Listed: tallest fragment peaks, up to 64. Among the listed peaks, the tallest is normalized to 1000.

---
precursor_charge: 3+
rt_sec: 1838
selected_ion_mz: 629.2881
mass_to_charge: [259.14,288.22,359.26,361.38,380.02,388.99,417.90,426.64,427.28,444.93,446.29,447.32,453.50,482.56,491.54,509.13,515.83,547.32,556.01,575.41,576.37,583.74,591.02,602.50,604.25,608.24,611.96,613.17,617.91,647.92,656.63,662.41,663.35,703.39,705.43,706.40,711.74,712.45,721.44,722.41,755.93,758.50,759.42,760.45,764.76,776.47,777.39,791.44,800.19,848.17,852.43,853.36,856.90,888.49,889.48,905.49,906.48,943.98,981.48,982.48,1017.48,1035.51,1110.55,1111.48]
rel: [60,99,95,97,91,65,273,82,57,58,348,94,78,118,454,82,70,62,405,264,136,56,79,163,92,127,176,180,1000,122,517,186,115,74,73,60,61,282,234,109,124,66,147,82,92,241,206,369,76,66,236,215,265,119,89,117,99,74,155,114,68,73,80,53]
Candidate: [+229.1629]-MQDTM[+15.9949]EENSESALR (confidence 0.50); else [+229.1629]-M[+15.9949]QDTMEENSESALR (confidence 0.50)
Localization is not certain.
Protein's organism: Homo sapiens
Fragment annotation (best match): y2 +LR = 288.22 | y3 +A = 359.26 | y4 +S = 446.29 | y5 +E = 575.41 | y6 +S = 662.41 | y7 +N = 776.47 | y7++ = 388.99 | y8 +E = 905.49 | y8++ = 453.50 | b1 +[+229.1629]-M = 361.38 | b3 +QD = 604.25 | b4 +T = 705.43 | b5 +M[+15.9949] = 852.43 | b6 +E = 981.48 | b6++ = 491.54 | b7 +E = 1110.55 | b7++ = 556.01 | b9++ +NS = 656.63 | y7-H2O = 758.50 | y7-NH3 = 759.42 | y8-NH3 = 888.49 | y9-NH3 = 1017.48 | b10-H2O++ = 711.74 | y4 iso1 = 447.32 | y7-NH3 iso1 = 760.45 | b6 iso1 = 982.48 | b7 iso1 = 1111.48

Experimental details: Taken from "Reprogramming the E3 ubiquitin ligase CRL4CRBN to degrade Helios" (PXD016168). In terms of species, the sample is from Homo sapiens. Sample conditions: run type: fraction series; strain: Jurkat; material: cells; health: T-cell acute lymphoblastic leukemia cell line; time: 4 hours; tmt channels: vehicle (DMSO) x3, ALV1 1 µM, ALV2 1 µM; fraction: 23. The proteins were cleaved with trypsin. Acquisition: CID on Orbitrap Fusion Lumos. Expect fragment mass errors of up to 0.5 m/z.